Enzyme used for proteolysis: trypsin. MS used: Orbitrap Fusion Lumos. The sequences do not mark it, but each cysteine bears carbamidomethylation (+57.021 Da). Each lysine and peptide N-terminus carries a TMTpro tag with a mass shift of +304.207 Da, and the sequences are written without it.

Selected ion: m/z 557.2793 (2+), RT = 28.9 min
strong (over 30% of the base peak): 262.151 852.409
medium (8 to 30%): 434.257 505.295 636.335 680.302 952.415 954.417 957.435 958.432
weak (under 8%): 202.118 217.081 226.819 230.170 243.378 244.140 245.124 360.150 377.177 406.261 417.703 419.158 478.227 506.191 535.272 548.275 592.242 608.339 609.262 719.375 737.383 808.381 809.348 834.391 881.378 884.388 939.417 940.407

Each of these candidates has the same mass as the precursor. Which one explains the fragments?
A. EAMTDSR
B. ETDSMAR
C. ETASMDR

Final answer: A, EAMTDSR.

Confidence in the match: 99%
Marked peaks: 217.081 internal-TD, 244.140 y2-18, 245.124 y2-17, 262.151 y2, 360.150 y3-17, 377.177 y3, 406.261 a1, 419.158 internal-AMTD, 434.257 b1, 478.227 y4, 505.295 b2, 548.275 precursor-18^2+, 592.242 y5-17, 608.339 a3, 609.262 y5, 636.335 b3, 680.302 y6, 719.375 b4-18, 737.383 b4, 834.391 b5-18, 852.409 b5